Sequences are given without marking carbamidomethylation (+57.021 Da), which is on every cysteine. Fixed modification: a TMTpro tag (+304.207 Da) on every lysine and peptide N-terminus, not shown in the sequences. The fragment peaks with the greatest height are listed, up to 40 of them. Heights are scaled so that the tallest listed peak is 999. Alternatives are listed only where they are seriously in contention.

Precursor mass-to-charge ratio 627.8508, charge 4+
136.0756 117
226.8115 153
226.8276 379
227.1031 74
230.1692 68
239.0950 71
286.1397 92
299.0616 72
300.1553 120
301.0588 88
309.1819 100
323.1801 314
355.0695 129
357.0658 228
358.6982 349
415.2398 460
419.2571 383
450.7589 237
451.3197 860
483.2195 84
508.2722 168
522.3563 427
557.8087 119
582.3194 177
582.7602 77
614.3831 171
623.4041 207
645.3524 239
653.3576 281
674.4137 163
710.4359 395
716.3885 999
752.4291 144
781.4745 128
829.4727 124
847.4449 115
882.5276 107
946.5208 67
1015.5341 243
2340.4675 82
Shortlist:
1. NPEAIADVIAAGAETASTAK, probability 99%
Elemental formula: C96[13C]14H184N24[15N]4O37
Calculated mass: 2507.3728 Da
Cleavages seen: 11 of 19
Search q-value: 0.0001
Fragment annotation: internal PE at 227.1031; internal ADV at 286.1397; internal IAD at 300.1553; b1 at 419.2571; y1 at 451.3197; y2 at 522.3563; y3 at 623.4041; b3 at 645.3524; y4 at 710.4359; b4 at 716.3885; y5 at 781.4745; b5 at 829.4727; y6 at 882.5276; b7 at 1015.5341

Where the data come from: Proteins were proteolysed with trypsin. Mass spectrometer: Orbitrap Fusion Lumos.